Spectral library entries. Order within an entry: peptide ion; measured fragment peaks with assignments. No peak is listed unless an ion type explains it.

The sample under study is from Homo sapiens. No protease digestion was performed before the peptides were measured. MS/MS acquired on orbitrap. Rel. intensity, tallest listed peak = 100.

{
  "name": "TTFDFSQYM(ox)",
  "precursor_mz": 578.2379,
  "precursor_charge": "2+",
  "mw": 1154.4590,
  "mz_values": [84.04,101.07,102.06,120.08,136.08,166.05,175.11,185.09,203.10,216.10,235.11,263.10,265.12,329.12,457.17,465.20],
  "intensity_values": [10,10,9,67,48,100,32,10,27,13,6,13,8,63,4,6],
  "ion": ["Imm-Q-NH3","Imm-Q","y(1)-CH4SO","Imm-F","Imm-Y","y(1)","a(2)","b(2)-H2O","b(2)","int. SQ","int. FS","int. FD","y(2)-CH4SO","y(2)","y(3)","b(4)"]
}
Estimated probability: 99%

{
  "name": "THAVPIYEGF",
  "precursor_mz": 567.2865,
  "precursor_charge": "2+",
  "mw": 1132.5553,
  "mz_values": [84.05,86.10,102.06,110.07,120.08,136.08,166.09,223.11,239.11,310.15,350.14,374.21,381.22,409.22,497.20,506.27,619.35,782.42],
  "intensity_values": [20,90,48,7,99,100,86,35,14,40,4,3,7,50,3,3,26,9],
  "ion": ["Imm-E-H2O","Imm-L/I","Imm-E","Imm-H","Imm-F","Imm-Y","y(1)","y(2)","b(2)","b(3)","int. YEG","int. PIY","a(4)","b(4)","y(4)-H2O","b(5)","b(6)","b(7)"]
}
Estimated probability: 99%

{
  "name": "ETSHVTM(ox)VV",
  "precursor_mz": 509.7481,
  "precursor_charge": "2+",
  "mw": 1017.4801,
  "mz_values": [74.06,84.04,102.06,110.07,118.09,203.10,213.09,217.15,231.10,342.18,392.67,427.19,437.17,455.19,526.26,536.25,554.26,637.29,655.30,738.34,784.33,802.34,901.41],
  "intensity_values": [27,40,38,30,72,26,53,22,17,10,5,25,9,63,25,11,100,25,29,11,60,58,20],
  "ion": ["Imm-T","Imm-E-H2O","a(1)","Imm-H","y(1)","a(2)","b(2)-H2O","y(2)","b(2)","y(6)-H2O²⁺","b(7)-H2O²⁺","a(4)","b(4)-H2O","b(4)","a(5)","b(5)-H2O","b(5)","b(6)-H2O","b(6)","b(7)-CH4SO","b(7)-H2O","b(7)","b(8)"]
}
Estimated probability: 99%